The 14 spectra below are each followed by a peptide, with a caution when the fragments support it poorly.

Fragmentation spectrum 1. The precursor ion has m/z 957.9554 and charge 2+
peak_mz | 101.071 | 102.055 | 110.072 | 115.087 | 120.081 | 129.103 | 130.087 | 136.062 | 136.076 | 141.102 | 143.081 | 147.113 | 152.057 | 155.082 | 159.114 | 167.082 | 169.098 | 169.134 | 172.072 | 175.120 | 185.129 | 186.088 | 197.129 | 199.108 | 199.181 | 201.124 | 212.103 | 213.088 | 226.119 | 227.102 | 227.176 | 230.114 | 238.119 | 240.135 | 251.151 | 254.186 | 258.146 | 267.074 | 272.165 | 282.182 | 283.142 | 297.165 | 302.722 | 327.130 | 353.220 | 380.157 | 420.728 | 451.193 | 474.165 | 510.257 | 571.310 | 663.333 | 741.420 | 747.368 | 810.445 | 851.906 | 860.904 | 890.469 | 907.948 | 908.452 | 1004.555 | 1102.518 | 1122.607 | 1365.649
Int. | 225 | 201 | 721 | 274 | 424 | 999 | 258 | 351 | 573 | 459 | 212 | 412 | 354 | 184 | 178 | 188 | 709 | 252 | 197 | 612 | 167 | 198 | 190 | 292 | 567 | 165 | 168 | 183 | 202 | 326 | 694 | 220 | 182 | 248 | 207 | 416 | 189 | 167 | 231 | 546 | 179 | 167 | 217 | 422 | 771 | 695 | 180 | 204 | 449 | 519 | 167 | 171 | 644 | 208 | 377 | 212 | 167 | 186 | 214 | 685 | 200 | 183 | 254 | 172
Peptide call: S(ph)VIAVSLTSNEASDLNSK (confidence 0.90)
Protein: H/ACA ribonucleoprotein complex subunit 2 (NCU01331, Q1K7U2)
Order taken from the database: S1-V2, S6-A12, S13-S17
Peak labels: 147.113 y1, 663.333 y6, 1365.649 y13, 267.074 b2, 380.157 b3, 451.193 b4, 129.103 y1-H2O, 130.087 y1-NH3, 169.098 b2-H3PO4, 282.182 b3-H3PO4, 353.220 b4-H3PO4, 102.055 Imm-E

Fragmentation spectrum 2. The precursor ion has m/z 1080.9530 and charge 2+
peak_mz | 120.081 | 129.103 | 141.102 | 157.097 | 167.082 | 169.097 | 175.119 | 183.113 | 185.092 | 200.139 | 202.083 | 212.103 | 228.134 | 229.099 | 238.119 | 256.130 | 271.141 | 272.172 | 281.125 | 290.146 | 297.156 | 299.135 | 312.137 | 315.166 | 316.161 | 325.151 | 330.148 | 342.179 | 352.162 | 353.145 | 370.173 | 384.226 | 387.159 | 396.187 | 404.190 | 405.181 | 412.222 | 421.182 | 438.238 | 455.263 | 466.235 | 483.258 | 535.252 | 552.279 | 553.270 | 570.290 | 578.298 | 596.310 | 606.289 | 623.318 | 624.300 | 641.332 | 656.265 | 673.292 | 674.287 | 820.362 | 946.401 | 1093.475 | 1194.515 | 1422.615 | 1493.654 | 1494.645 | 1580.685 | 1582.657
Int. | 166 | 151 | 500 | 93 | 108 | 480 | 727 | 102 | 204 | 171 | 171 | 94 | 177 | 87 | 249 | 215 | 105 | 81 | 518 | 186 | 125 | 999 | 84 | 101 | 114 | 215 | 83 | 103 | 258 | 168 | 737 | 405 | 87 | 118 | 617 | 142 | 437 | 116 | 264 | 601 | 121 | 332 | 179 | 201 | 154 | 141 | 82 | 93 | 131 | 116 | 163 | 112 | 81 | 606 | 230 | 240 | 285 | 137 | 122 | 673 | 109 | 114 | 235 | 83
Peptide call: APSNISAPMTFGS(ph)FPGDNDR (confidence 0.98)
Protein: MIF4G domain-containing protein (NCU07868, U9WGE0)
Order taken from the database: A1-P2, P8-S13, P15-D17
Peak labels: 175.119 y1, 290.146 y2, 404.190 y3, 673.292 y6, 820.362 y7, 169.097 b2, 256.130 b3, 370.173 b4, 483.258 b5, 570.290 b6, 641.332 b7, 387.159 y3-NH3, 656.265 y6-NH3, 946.401 y9-H3PO4, 1093.475 y10-H3PO4, 1194.515 y11-H3PO4, 1422.615 y13-H3PO4, 1493.654 y14-H3PO4, 1580.685 y15-H3PO4, 238.119 b3-H2O, 352.162 b4-H2O, 353.145 b4-NH3, 466.235 b5-NH3, 552.279 b6-H2O, 623.318 b7-H2O, 624.300 b7-NH3, 141.102 a2, 228.134 a3, 342.179 a4, 455.263 a5, 157.097 PS-CO internal, 167.082 PS-H2O internal, 185.092 PS internal, 202.083 SN internal, 229.099 PM internal, 281.125 PSN-H2O internal, 297.156 SNI-H2O internal, 299.135 PSN internal, 312.137 PMT-H2O internal, 315.166 SNI internal, 330.148 PMT internal, 412.222 PSNI internal, 120.081 Imm-F, 1494.645 y14-H3PO4 isotope

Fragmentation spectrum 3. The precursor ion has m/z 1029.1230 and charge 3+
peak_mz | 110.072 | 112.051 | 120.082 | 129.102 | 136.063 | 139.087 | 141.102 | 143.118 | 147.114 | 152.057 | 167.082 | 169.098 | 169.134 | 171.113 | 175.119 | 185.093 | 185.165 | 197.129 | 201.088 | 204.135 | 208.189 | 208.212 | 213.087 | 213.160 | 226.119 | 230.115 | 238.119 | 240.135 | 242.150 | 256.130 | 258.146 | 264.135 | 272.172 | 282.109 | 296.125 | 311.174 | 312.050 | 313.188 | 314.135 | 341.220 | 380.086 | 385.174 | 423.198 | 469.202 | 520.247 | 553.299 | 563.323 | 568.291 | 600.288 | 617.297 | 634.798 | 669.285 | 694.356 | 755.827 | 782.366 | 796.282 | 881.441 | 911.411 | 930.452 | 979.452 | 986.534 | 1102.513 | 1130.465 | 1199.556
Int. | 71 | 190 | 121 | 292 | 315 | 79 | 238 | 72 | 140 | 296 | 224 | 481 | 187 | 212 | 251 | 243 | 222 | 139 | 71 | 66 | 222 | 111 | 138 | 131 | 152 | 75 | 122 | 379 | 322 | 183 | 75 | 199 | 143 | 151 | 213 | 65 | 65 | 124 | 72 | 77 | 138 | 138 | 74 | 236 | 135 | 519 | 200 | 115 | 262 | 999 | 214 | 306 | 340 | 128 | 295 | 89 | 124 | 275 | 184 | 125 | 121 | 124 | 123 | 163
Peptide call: VIPAAGGDAEIEPSEAPDS(ph)PPATSEPPM(ox)EK (confidence 0.85)
Protein: GATA-type transcription factor sre (sre, Q1K8E7)
Order taken from the database: V1-I2, P3-E10, I11-S19, P21-E25, M28-E29
Peak labels: 147.114 y1, 423.198 y3, 520.247 y4, 617.297 y5, 1102.513 y10, 1199.556 y11, 600.288 y11++, 213.160 b2, 881.441 b10, 129.102 y1-H2O, 258.146 y2-H2O, 553.299 y5-CH4SO, 568.291 y11-CH4SO++, 634.798 y12-H3PO4++, 185.165 a2, 240.135 PAA internal, 296.125 EPS-H2O internal, 314.135 EPS internal, 380.086 PDS(ph) internal, 385.174 PSEA internal

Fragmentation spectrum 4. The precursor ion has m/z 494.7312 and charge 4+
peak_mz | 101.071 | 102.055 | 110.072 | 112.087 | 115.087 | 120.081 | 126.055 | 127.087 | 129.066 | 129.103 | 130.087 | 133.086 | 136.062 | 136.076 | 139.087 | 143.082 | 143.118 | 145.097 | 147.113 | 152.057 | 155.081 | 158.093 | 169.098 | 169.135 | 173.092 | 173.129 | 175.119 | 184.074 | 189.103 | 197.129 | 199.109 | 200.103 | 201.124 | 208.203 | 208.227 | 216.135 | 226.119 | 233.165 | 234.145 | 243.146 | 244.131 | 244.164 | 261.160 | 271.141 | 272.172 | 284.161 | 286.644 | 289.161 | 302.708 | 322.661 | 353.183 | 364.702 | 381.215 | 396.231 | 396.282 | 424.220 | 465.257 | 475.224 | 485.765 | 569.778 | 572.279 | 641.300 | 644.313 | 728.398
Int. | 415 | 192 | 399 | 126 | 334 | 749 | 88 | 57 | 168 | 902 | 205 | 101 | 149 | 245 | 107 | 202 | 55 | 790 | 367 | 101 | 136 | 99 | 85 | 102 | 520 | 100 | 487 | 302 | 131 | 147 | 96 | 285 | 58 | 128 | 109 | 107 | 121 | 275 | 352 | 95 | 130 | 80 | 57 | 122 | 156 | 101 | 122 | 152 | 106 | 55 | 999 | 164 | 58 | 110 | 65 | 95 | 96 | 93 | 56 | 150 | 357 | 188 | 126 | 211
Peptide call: TAAAGAAAAHDS(ph)LKSPGENR selected as M+1 (confidence 0.85)
Order taken from the database: T1-A2, A4-S15, G17-E18
Peak labels: 175.119 y1, 289.161 y2, 475.224 y4, 572.279 y5, 286.644 y5++, 173.092 b2, 244.131 b3, 158.093 y1-NH3, 641.300 y6-H2O, 155.081 b2-H2O, 226.119 b3-H2O, 145.097 a2, 216.135 a3, 200.103 AAG internal, 271.141 AAAG internal, 102.055 Imm-E, 110.072 Imm-H, 112.087 Imm-R-NH3

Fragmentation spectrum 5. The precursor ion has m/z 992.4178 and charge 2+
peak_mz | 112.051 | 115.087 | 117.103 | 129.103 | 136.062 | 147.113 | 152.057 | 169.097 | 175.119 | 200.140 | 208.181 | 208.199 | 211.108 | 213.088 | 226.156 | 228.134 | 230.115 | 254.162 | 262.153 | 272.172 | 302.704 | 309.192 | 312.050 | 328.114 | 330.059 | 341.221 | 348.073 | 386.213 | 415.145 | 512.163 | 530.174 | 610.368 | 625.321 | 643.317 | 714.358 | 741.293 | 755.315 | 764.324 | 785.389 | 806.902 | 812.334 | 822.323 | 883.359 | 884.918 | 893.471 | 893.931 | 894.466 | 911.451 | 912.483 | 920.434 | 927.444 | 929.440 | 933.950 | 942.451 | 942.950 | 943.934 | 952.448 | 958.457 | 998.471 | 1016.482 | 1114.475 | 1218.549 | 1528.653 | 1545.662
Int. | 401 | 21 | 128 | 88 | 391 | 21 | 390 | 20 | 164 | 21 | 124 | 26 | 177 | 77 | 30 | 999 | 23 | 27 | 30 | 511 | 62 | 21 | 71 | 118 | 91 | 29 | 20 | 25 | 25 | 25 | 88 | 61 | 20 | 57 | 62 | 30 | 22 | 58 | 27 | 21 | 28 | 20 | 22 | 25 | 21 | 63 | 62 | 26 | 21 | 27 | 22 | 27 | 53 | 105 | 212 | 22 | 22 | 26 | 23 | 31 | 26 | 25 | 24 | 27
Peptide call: VQIPDDSDSGSAAGSASS(ph)PR (confidence 0.85); else VQIPDDSDSGSAAGS(ph)ASSPR (confidence 0.10); else VQIPDDSDSGSAAGSAS(ph)SPR (confidence 0.05)
Positional isomers that this scan does not fully resolve.
Protein: MADS-box MEF2 type transcription factor MIG1 (NCU02558, Q7SHQ7)
Order taken from the database: V1-Q2, P4-S11, G14-S17
Peak labels under the best match: 175.119 y1, 272.172 y2, 741.293 y7, 812.334 y8, 883.359 y9, 822.323 y17++, 228.134 b2, 341.221 b3, 1545.662 b17, 254.162 y2-H2O, 643.317 y7-H3PO4, 714.358 y8-H3PO4, 785.389 y9-H3PO4, 929.440 y11-H3PO4, 1016.482 y12-H3PO4, 1218.549 y14-H3PO4, 211.108 b2-NH3, 1528.653 b17-NH3, 200.140 a2, 213.088 PD internal, 230.115 SAA internal, 328.114 PDD internal, 415.145 PDDS internal, 530.174 PDDSD internal

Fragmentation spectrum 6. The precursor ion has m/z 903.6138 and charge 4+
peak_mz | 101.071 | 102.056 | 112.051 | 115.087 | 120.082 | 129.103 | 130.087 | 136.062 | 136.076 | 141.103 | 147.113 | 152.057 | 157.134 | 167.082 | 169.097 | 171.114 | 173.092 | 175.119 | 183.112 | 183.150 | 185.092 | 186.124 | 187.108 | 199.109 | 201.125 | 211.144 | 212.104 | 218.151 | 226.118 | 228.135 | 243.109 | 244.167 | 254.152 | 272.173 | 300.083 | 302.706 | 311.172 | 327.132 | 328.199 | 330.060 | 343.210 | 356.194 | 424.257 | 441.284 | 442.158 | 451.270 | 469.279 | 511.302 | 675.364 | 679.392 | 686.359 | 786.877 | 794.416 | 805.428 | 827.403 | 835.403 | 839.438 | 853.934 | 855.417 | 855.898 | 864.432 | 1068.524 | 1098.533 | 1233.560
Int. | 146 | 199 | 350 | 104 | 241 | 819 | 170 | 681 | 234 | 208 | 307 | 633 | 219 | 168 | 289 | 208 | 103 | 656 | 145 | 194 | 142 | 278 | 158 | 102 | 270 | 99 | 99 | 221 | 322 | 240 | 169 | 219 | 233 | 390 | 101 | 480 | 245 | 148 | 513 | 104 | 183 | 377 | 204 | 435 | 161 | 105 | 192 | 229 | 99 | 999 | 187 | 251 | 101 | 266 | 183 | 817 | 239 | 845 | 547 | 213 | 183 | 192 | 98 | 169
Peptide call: LGGAGLPGGDDEEDS(ph)DDDM(ox)PPLEGEGEADKAEEAK (confidence 0.90)
Protein: Heat shock protein 90-associated (hsp90a, F5HII2)
Order taken from the database: L1-G2, A4-G5, P7-M19, P21-E23, G24-D29, K30-E33
Peak labels: 147.113 y1, 218.151 y2, 675.364 y6, 1233.560 y12, 786.877 y15++, 835.403 y16++, 171.114 b2, 228.135 b3, 356.194 b5, 469.279 b6, 129.103 y1-H2O, 130.087 y1-NH3, 201.125 y2-NH3, 451.270 b6-H2O, 328.199 a5, 441.284 a6, 102.056 Imm-E

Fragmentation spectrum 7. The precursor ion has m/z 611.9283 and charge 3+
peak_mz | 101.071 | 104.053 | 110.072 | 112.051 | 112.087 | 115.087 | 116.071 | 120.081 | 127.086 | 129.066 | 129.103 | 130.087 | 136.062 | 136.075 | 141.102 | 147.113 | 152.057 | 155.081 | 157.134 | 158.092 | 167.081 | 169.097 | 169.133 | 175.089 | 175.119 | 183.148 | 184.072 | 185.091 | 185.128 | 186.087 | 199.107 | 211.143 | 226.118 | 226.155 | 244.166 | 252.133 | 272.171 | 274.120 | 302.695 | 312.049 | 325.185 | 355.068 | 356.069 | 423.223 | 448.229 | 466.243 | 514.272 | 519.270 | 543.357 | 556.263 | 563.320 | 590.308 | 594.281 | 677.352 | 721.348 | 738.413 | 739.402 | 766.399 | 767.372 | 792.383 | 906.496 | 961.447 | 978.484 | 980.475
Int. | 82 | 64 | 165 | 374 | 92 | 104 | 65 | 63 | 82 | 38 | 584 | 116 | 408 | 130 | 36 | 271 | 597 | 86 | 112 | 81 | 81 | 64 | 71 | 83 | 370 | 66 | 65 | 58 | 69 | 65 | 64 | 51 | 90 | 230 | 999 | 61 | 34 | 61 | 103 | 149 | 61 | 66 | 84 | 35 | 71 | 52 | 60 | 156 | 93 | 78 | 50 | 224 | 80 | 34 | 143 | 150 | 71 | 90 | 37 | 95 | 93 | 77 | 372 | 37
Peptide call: RNTSSGS(ph)SGQAMAAMAAR (confidence 0.35); else RNTSSGSS(ph)GQAMAAMAAR (confidence 0.30); else RNTSS(ph)GSSGQAMAAMAAR (confidence 0.10); else RNTS(ph)SGSSGQAMAAMAAR (confidence 0.10)
Positional isomers that this scan does not fully resolve.
Protein: Inositol polyphosphate-related phosphatase domain-containing protein (NCU01047, Q1K8B9)
Peak labels under the best match: 175.119 y1, 448.229 y4, 519.270 y5, 590.308 y6, 721.348 y7, 792.383 y8, 158.092 y1-NH3, 101.071 Imm-Q, 104.053 Imm-M, 112.087 Imm-R-NH3

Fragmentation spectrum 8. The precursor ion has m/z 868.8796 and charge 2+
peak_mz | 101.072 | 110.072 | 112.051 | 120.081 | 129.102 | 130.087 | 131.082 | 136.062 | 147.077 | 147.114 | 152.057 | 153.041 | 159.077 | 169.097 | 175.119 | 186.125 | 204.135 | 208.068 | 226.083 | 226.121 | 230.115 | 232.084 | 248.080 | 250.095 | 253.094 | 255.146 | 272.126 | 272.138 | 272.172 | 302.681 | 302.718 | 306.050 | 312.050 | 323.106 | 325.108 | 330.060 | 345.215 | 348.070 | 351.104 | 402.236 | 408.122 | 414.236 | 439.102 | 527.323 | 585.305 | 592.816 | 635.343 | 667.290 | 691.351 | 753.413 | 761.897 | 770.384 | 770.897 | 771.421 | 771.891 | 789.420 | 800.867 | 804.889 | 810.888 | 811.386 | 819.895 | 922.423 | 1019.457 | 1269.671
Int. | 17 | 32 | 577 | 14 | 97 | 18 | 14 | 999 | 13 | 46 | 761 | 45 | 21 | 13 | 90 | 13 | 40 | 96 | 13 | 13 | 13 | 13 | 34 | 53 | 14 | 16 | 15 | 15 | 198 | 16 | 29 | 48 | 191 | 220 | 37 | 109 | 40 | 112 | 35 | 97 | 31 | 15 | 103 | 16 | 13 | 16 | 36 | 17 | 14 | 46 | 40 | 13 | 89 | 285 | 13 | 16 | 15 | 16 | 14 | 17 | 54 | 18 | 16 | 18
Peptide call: DGVS(ph)GTISKGTAT(ph)PTGK (confidence 0.30); else DGVSGTIS(ph)KGTAT(ph)PTGK (confidence 0.15); else DGVSGT(ph)ISKGTAT(ph)PTGK (confidence 0.10); else DGVS(ph)GTISKGT(ph)ATPTGK (confidence 0.10)
Positional isomers that this scan does not fully resolve.
Peak labels under the best match: 147.114 y1, 204.135 y2, 402.236 y4, 272.126 b3, 129.102 y1-H2O, 130.087 y1-NH3, 186.125 y2-H2O, 922.423 y9-H2O, 819.895 p-H3PO4++

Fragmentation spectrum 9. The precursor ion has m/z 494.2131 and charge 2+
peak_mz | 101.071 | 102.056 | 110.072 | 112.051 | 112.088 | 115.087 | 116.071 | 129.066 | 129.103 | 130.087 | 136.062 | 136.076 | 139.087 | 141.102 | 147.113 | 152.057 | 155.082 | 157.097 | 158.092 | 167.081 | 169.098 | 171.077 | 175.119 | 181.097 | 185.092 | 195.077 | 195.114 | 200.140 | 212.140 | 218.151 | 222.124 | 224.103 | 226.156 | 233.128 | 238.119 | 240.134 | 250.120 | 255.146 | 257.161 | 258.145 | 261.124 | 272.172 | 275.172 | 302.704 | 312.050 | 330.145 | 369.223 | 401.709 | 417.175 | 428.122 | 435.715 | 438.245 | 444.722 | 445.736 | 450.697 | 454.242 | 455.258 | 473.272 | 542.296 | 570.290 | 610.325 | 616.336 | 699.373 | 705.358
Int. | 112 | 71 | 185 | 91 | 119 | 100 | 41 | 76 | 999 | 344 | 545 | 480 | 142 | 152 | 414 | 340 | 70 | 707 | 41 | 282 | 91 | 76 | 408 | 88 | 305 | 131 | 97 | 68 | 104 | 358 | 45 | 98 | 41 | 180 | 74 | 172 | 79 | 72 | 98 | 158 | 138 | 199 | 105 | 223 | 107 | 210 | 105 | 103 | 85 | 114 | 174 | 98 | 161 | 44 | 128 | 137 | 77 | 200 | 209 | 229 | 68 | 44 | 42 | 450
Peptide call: SPYS(ph)PTQK (confidence 0.99)
Protein: Calponin-homology (CH) domain-containing protein (NCU00277, Q7RZT7)
Order taken from the database: Y3-S4, P5-T6
Peak labels: 147.113 y1, 275.172 y2, 473.272 y4, 450.697 y7++, 185.092 b2, 129.103 y1-H2O, 130.087 y1-NH3, 257.161 y2-H2O, 258.145 y2-NH3, 455.258 y4-H2O, 542.296 y5-H3PO4, 705.358 y6-H3PO4, 401.709 y7-H3PO4++, 167.081 b2-H2O, 330.145 b3-H2O, 417.175 b4-H3PO4, 157.097 a2, 428.122 PYS(ph) internal, 101.071 Imm-Q, 136.076 Imm-Y

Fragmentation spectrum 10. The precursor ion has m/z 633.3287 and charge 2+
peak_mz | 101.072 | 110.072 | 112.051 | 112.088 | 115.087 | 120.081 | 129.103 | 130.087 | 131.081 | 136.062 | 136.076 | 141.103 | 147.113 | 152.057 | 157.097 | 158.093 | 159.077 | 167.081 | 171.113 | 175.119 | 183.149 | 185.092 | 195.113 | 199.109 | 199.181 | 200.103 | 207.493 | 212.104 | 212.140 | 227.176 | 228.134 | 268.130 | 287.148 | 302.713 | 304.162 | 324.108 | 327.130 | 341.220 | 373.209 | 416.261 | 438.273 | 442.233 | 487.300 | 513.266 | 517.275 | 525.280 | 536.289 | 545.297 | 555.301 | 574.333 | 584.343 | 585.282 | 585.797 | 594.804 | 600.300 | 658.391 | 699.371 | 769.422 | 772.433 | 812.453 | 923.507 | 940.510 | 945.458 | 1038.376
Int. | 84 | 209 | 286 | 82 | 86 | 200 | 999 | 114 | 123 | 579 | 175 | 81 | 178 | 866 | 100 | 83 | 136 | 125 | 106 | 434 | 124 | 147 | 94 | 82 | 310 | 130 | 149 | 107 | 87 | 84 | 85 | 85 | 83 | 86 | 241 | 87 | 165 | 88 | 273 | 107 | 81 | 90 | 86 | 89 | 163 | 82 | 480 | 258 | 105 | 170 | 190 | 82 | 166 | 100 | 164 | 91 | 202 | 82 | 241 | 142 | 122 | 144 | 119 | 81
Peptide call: KVQIVSAS(ph)PEK (confidence 0.85)
Protein: Transcriptional regulatory protein DEP1 (NCU09130, Q7S2L8)
Order taken from the database: K1-S8, P9-E10
Peak labels: 147.113 y1, 373.209 y3, 129.103 y1-H2O, 130.087 y1-NH3, 442.233 y4-H3PO4, 513.266 y5-H3PO4, 600.300 y6-H3PO4, 699.371 y7-H3PO4, 812.453 y8-H3PO4, 940.510 y9-H3PO4, 584.343 p-H3PO4++, 101.072 Imm-Q

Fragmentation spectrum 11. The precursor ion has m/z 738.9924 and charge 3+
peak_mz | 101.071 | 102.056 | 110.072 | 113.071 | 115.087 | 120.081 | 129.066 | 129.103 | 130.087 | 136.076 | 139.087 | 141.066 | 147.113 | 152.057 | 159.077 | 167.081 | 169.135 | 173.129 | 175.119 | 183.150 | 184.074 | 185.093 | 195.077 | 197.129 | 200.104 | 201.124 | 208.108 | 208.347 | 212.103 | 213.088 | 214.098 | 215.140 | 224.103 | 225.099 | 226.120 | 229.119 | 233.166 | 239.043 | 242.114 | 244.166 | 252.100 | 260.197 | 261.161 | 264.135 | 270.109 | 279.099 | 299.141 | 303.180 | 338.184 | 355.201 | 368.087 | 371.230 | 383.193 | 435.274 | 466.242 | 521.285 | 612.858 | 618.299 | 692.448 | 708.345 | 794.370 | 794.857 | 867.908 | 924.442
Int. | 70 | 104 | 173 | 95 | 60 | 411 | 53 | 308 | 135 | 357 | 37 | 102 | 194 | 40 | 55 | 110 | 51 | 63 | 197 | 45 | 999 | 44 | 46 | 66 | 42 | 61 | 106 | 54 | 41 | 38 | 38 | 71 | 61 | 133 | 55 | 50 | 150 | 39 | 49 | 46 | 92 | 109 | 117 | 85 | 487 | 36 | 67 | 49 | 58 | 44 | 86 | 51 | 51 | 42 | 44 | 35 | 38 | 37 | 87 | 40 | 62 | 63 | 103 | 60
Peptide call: S(ph)AEIFGDDKDRFSYDELK (confidence 0.90)
Protein: Probable exocyst complex component sec8 (sec8, Q9HE88)
Order taken from the database: S1-A2, G6-D7, D8-E16
Peak labels: 147.113 y1, 260.197 y2, 708.345 y11++, 794.370 y13++, 867.908 y14++, 924.442 y15++, 239.043 b2, 368.087 b3, 129.103 y1-H2O, 130.087 y1-NH3, 371.230 y3-H2O, 141.066 b2-H3PO4, 270.109 b3-H3PO4, 383.193 b4-H3PO4, 102.056 Imm-E, 120.081 Imm-F, 136.076 Imm-Y

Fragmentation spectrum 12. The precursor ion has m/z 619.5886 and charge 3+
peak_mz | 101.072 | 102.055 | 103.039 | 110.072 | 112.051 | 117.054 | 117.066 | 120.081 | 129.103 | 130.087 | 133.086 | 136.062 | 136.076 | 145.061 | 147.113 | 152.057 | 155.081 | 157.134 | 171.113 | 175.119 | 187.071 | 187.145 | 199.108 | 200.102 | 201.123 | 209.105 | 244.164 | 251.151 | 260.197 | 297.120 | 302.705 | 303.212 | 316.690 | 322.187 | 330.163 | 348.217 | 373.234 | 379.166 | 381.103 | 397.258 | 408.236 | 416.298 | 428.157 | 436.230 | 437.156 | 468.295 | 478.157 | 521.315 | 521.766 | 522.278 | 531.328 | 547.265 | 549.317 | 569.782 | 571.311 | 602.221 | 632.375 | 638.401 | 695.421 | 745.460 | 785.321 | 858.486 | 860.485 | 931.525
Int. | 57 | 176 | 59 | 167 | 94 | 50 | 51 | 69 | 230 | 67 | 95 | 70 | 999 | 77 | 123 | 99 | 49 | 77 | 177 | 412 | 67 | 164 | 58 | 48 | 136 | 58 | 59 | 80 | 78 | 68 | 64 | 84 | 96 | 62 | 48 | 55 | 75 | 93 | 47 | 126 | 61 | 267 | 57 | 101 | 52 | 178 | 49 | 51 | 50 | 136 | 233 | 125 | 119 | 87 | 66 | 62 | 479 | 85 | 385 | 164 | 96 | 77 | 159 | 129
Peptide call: SGT(ph)S(ph)YGAGSAYGGIAHLK (confidence 0.20); else SGTS(ph)YGAGS(ph)AYGGIAHLK (confidence 0.20); else SGTS(ph)Y(ph)GAGSAYGGIAHLK (confidence 0.15); else SGTSY(ph)GAGS(ph)AYGGIAHLK (confidence 0.10)
Positional isomers that this scan does not fully resolve.
Peak labels under the best match: 147.113 y1, 260.197 y2, 397.258 y3, 468.295 y4, 638.401 y6, 695.421 y7, 348.217 y7++, 858.486 y8, 145.061 b2, 129.103 y1-H2O, 130.087 y1-NH3, 117.066 a2, 322.187 IAH internal, 110.072 Imm-H, 136.076 Imm-Y

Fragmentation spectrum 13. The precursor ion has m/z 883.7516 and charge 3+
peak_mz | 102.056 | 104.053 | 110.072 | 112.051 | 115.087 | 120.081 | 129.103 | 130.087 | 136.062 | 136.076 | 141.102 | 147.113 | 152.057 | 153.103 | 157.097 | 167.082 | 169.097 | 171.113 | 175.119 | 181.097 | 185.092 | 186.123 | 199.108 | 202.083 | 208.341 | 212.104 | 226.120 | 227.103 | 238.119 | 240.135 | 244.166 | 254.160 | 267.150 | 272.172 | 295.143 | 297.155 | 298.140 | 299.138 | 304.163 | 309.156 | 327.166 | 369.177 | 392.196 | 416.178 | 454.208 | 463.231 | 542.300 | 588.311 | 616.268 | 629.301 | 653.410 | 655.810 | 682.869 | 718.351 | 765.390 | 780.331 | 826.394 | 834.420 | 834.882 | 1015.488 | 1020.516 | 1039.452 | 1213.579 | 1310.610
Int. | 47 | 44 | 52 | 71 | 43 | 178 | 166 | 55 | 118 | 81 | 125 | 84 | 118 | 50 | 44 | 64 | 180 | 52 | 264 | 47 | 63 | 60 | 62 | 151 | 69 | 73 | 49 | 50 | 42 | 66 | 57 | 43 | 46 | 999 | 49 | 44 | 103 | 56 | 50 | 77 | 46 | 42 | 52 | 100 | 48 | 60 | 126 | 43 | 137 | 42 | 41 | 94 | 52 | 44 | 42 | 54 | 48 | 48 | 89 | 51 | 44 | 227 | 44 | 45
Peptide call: SNTPAASMADLQPTT(ph)PIERPGTSAR (confidence 0.65); else SNTPAASMADLQPT(ph)TPIERPGTSAR (confidence 0.20)
Positional isomers that this scan does not fully resolve.
Protein: LIM zinc-binding domain-containing protein (NCU06668, Q1K6Y8)
Peak labels under the best match: 175.119 y1, 588.311 y6, 542.300 y10++, 202.083 b2, 682.869 y13-H3PO4++, 102.056 Imm-E, 104.053 Imm-M

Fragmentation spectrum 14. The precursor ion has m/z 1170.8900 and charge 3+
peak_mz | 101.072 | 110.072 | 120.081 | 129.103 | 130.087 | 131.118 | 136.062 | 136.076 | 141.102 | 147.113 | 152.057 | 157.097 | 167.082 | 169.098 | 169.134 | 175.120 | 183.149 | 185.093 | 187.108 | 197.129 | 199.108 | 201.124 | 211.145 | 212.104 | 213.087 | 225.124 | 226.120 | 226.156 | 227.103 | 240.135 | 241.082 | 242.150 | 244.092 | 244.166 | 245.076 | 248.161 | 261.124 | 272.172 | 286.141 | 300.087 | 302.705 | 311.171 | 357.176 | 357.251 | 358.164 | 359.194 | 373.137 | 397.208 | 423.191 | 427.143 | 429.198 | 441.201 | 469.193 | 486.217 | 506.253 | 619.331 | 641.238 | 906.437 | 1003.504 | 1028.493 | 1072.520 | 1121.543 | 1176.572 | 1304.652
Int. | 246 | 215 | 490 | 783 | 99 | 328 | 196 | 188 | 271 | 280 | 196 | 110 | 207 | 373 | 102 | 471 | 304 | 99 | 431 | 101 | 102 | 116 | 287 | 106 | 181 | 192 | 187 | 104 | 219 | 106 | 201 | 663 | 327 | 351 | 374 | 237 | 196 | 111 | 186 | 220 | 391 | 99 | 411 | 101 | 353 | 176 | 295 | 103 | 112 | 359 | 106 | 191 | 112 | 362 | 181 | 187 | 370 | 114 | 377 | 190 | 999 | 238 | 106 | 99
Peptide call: LQDEIAANS(ph)PDLDSNAPYVLKQEQTALEETK (confidence 0.55); else LQDEIAANSPDLDSNAPY(ph)VLKQEQTALEETK (confidence 0.15); else LQDEIAANSPDLDS(ph)NAPYVLKQEQTALEETK (confidence 0.15); else LQDEIAANSPDLDSNAPYVLKQEQT(ph)ALEETK (confidence 0.10)
Positional isomers that this scan does not fully resolve.
Protein: Tubulin-specific chaperone A (NCU03306, Q7SEN8)
Peak labels under the best match: 147.113 y1, 248.161 y2, 506.253 y4, 619.331 y5, 1176.572 y10, 1304.652 y11, 242.150 b2, 357.176 b3, 486.217 b4, 129.103 y1-H2O, 130.087 y1-NH3, 359.194 y3-H2O, 225.124 b2-NH3, 469.193 b4-NH3, 358.164 DEI internal, 373.137 QDE internal, 429.198 DEIA internal, 441.201 PDLD internal, 101.072 Imm-Q, 136.076 Imm-Y

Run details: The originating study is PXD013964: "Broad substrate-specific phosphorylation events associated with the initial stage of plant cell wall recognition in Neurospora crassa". The sample was taken from Neurospora crassa. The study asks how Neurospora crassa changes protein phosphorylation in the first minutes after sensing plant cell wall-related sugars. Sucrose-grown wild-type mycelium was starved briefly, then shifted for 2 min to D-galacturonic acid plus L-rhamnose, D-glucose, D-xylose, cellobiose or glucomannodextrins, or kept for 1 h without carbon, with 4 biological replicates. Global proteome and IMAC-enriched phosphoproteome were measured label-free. Digestion protease: trypsin. Analysis was carried out on Q Exactive.